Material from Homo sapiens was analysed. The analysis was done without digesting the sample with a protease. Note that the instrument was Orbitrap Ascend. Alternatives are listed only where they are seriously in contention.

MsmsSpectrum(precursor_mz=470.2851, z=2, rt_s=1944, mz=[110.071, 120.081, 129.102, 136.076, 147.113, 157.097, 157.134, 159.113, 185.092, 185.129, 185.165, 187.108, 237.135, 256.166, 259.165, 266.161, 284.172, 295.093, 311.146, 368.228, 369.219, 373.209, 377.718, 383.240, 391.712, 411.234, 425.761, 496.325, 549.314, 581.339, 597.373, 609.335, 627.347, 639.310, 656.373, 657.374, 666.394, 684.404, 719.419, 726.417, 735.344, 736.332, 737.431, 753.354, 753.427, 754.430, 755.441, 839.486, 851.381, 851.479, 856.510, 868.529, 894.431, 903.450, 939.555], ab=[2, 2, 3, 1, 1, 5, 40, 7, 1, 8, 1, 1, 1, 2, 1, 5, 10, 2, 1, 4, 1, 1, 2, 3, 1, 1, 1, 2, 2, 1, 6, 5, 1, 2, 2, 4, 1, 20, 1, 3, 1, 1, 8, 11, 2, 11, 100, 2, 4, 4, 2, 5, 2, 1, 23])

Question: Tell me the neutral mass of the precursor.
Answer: First m/z − 1.00728, then × 2: 938.556 Da.

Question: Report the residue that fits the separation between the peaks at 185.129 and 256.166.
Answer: Taking the difference yields 71.037, in agreement with alanine (A), residue mass 71.037.

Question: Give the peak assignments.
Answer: 147.113 (y(1)+ +K) | 284.172 (y(2)+ +H) | 383.240 (y(3)+ +V) | 496.325 (y(4)+ +L) | 597.373 (y(5)+ +T) | 684.404 (y(6)+ +S) | 755.441 (y(7)+ +A) | 868.529 (y(8)+ +I) | 185.129 (b(2)+ +AI) | 256.166 (b(3)+ +A) | 129.102 (y(1)-H2O+) | 266.161 (y(2)-H2O+) | 666.394 (y(6)-H2O+) | 737.431 (y(7)-H2O+) | 369.219 (y(7)-H2O++) | 425.761 (y(8)-H2O++) | 157.134 (a(2)+) | 237.135 (int. VH) | 373.209 (int. IAST) | 110.071 (imm H)

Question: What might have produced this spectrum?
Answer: AIASTLVHK 99%